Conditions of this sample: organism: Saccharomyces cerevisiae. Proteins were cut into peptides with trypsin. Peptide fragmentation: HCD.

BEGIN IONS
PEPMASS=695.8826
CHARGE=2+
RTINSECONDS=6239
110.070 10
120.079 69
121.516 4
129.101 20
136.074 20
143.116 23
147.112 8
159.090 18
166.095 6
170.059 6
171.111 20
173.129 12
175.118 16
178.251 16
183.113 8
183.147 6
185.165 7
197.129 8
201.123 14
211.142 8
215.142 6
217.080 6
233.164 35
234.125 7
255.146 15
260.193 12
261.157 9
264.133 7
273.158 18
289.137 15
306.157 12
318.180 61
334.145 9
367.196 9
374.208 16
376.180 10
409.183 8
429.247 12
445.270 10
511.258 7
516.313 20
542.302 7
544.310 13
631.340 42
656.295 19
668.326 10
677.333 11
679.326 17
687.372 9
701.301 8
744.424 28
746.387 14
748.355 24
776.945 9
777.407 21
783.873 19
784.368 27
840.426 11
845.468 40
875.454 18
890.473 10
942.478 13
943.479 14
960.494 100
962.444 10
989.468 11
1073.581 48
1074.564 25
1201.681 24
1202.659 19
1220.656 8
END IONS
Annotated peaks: 147.112 y1 | 260.193 y2 | 445.270 y4 | 516.313 y5 | 631.340 y6 | 744.424 y7 | 845.468 y8 | 960.494 y9 | 1073.581 y10 | 1220.656 y11 | 171.111 b2 | 318.180 b3 | 875.454 b8 | 129.101 y1-18 | 942.478 y9-18 | 943.479 y9-17 | 143.116 a2 | 687.372 prec-17(2+) | 217.080 int DT | 233.164 int LF-28 | 261.157 int LF | 120.079 imm(F)
Likeliest peptide: GLFLDTLDANALK
Match probability: 0.99
Modified residues: none; Backbone bonds with an ion: 10 of 12; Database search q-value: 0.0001; Precursor neutral mass: 1389.751 Da; Stretches of unproven order: G1-L2, N10-A11